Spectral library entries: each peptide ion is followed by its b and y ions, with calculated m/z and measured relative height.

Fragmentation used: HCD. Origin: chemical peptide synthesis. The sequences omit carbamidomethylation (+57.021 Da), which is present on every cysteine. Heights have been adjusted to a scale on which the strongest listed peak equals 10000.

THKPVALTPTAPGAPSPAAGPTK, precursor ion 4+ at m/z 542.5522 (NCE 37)
147.113 = 1097 y1, 239.114 = 3376 b2
248.160 = 430 y2, 317.687 = 230 b6++
321.184 = 5146 y7++, 345.213 = 2329 y3
364.701 = 325 y8++, 367.209 = 1112 b3
374.229 = 251 b7++, 402.235 = 3557 y4
413.227 = 1932 y9++, 424.753 = 815 b8++
473.272 = 3923 y5, 473.279 = 3923 b9++
523.803 = 846 b10++, 525.783 = 547 y12++
544.309 = 2529 y6, 559.322 = 1434 b11++
563.330 = 414 b5, 634.367 = 651 b6
636.359 = 952 b13++, 641.362 = 10000 y7
660.351 = 317 y15++, 671.878 = 309 b14++
710.875 = 171 y16++, 728.394 = 2983 y8
747.451 = 801 b7, 825.446 = 4128 y9
848.499 = 1636 b8, 896.484 = 173 y10
953.505 = 620 y11, 1046.599 = 218 b10
1050.558 = 551 y12, 1117.636 = 639 b11

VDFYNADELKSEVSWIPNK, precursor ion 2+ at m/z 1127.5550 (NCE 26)
147.113 = 335 y1, 261.156 = 429 y2
358.208 = 10000 y3, 362.171 = 354 b3
471.293 = 1048 y4, 744.404 = 539 y6
843.472 = 326 y7, 954.384 = 442 b8
1020.507 = 361 y17++, 1059.547 = 635 y9
1067.468 = 406 b9, 1187.642 = 396 y10
1429.769 = 314 y12, 1510.706 = 284 b13
1597.738 = 298 b14, 1783.817 = 312 b15
1896.901 = 366 b16

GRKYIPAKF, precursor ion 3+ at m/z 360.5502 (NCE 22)
166.086 = 895 y1, 214.130 = 164 b2
231.639 = 4705 y4++, 253.148 = 795 b4++
288.181 = 155 y5++, 294.181 = 1776 y2
309.690 = 4521 b5++, 342.225 = 768 b3
358.216 = 388 b6++, 365.218 = 833 y3
393.735 = 352 b7++, 457.782 = 689 b8++
462.271 = 10000 y4, 505.288 = 2051 b4
575.355 = 274 y5, 618.372 = 2421 b5
786.462 = 550 b7

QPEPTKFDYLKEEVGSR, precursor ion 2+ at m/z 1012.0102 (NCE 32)
175.119 = 2061 y1, 226.119 = 1261 b2
319.172 = 2148 y3, 355.161 = 2632 b3
418.241 = 5444 y4, 547.283 = 4336 y5
553.262 = 6113 b5, 676.326 = 3972 y6
735.883 = 2122 y12++, 804.421 = 4722 y7
834.933 = 9839 y14++, 899.455 = 1534 y15++
917.505 = 2915 y8, 947.981 = 3276 y16++
1080.568 = 9082 y9, 1195.595 = 7754 y10
1342.664 = 10000 y11, 1470.759 = 3364 y12
1571.806 = 1808 y13, 1668.859 = 3059 y14
1797.902 = 1100 y15

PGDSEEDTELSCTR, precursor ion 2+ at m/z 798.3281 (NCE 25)
155.081 = 2583 b2, 175.119 = 1915 y1
270.108 = 8667 b3, 276.167 = 1218 y2
357.140 = 4185 b4, 436.197 = 3186 y3
486.183 = 6890 b5, 523.229 = 9526 y4
615.226 = 4929 b6, 620.262 = 619 y10++
636.313 = 6274 y5, 730.253 = 7969 b7
765.356 = 4624 y6, 831.300 = 1013 b8
866.404 = 10000 y7, 960.343 = 3264 b9
981.431 = 8647 y8, 1073.427 = 2554 b10
1110.473 = 8906 y9, 1239.516 = 3132 y10
1326.548 = 3376 y11, 1441.575 = 2028 y12
1498.596 = 3054 y13